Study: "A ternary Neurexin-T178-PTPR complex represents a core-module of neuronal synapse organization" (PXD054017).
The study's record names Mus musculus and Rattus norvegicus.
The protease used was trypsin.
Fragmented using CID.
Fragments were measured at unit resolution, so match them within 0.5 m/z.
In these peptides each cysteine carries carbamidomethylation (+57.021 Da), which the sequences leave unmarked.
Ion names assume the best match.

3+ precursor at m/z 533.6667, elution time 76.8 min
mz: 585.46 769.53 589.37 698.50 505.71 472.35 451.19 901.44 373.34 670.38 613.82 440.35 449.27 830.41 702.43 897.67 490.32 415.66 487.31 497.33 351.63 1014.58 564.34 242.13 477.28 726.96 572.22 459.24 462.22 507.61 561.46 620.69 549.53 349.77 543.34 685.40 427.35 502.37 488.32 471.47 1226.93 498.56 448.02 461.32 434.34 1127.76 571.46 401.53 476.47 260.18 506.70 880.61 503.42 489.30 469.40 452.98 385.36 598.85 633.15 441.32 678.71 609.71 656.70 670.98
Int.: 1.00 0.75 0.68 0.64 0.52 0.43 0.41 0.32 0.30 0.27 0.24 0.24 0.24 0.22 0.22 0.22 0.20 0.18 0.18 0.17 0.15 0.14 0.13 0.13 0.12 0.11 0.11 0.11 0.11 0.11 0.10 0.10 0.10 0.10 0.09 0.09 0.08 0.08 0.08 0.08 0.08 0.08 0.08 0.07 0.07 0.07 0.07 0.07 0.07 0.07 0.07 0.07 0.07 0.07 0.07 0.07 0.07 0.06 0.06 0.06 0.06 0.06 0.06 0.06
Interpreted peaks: 260.18 y2, 373.34 y3, 472.35 y4, 585.46 y5, 698.50 y6, 349.77 y6++, 769.53 y7, 385.36 y7++, 897.67 y8, 449.27 y8++, 505.71 y9++, 490.32 b4, 589.37 b5, 702.43 b6, 830.41 b7, 415.66 b7++, 901.44 b8, 451.19 b8++, 1014.58 b9, 1127.76 b10, 564.34 b10++, 613.82 b11++, 670.38 b12++, 242.13 y2-H2O, 880.61 y8-NH3, 572.22 b5-NH3, 685.40 b6-NH3, 462.22 a4, 726.96 b13++ or y13++
Best candidate: FS[+27.9949]NLVLQALLVLLK [low, 40%]; or [+27.9949]-FSNLVLQALLVLLK [very low, 35%]
Same sequence; the site is what is uncertain.